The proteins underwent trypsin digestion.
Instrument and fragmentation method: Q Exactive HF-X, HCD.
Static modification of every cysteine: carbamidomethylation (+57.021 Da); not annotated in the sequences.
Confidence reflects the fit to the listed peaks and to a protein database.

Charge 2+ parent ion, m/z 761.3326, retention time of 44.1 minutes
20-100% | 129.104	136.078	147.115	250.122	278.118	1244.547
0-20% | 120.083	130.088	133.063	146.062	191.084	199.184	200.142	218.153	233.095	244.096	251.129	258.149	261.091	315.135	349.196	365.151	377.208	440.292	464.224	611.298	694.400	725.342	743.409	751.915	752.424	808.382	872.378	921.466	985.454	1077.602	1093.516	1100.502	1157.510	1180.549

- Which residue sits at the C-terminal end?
  K, lysine.

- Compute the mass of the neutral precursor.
  With 1.00728 as the proton mass, (m/z − 1.00728) × 2 = 1520.651 Da.

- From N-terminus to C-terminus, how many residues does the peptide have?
  Length: 13 residues.

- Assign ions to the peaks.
  147.115: y(1) +K | 218.153: y(2) +A | 349.196: y(3) +M | 464.224: y(4) +D | 611.298: y(5) +F | 725.342: y(6) +N | 872.378: y(7) +M(+15.99) | 985.454: y(8) +I | 1157.510: y(10) +GD | 1244.547: y(11) +S | 278.118: b(2) +NY | 365.151: b(3) +S | 129.104: y(1)-H2O | 130.088: y(1)-NH3 | 200.142: y(2)-H2O | 808.382: y(7)-CH4SO | 921.466: y(8)-CH4SO | 1093.516: y(10)-CH4SO | 1180.549: y(11)-CH4SO | 261.091: b(2)-NH3 | 250.122: a(2) | 120.083: immonium F | 136.078: immonium Y

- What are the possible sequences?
  NYSGDIM(+15.99)NFDMAK, very strong

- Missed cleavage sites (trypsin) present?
  None.

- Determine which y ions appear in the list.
  y1, y2, y3, y4, y5, y6, y7, y8, y10 and y11.